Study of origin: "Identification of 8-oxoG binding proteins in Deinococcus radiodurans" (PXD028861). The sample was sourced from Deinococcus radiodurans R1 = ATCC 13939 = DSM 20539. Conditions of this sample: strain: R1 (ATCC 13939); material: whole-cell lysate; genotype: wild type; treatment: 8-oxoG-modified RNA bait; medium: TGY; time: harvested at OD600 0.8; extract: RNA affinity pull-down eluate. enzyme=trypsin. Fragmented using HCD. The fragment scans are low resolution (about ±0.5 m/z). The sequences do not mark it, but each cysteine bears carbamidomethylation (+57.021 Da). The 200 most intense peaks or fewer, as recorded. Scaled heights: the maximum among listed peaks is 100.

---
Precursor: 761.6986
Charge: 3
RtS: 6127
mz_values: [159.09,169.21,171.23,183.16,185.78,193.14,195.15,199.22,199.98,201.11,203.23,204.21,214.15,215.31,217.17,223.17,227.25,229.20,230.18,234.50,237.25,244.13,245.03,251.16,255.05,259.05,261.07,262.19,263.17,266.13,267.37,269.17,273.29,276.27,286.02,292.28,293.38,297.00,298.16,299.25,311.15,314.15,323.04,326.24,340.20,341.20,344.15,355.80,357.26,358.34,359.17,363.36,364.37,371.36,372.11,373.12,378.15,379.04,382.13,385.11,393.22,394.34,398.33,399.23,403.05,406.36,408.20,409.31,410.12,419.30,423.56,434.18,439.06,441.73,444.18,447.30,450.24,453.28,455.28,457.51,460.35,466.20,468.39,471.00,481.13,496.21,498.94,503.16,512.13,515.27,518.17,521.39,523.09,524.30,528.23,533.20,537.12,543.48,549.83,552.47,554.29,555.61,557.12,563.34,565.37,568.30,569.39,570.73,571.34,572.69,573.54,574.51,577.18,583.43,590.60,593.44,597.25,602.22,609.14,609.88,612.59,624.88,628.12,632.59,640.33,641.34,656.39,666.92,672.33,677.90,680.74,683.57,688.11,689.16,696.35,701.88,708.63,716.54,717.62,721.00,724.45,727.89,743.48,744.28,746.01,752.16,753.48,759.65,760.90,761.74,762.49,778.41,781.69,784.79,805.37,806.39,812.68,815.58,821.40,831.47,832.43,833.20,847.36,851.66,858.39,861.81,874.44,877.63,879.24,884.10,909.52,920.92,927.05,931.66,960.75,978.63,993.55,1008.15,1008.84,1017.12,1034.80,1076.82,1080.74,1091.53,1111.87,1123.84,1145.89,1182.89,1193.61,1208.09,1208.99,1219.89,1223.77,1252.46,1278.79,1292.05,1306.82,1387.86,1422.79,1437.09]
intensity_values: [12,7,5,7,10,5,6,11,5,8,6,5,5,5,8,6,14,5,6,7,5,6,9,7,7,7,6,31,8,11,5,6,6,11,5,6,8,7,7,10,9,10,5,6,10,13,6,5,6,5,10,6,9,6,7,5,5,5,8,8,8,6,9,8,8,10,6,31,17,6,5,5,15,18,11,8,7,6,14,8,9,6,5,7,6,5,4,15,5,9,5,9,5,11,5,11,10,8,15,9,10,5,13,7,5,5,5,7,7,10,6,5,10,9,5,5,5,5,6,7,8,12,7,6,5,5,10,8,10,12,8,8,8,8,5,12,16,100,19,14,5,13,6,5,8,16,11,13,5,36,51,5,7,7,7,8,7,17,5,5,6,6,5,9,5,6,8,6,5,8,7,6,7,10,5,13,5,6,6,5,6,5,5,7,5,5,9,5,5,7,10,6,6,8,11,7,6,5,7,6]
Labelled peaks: y2 +EK (276.27), y6 (716.54), y7 +V (815.58), y8 +Y (978.63), y11 +AND (1278.79), b2 +FN (262.19), b3 +F (409.31), b5 +LA (593.44), y6 M+1 (717.62)
Top candidate: FNFLAEEGPANDYVPELTEK
Certainty: fairly confident, 90%
Modified residues: none
Calculated mass: 2282.0743 Da
Precursor error: -0.1 ppm
Bond coverage: 8 of 19
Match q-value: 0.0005
Organism: Deinococcus radiodurans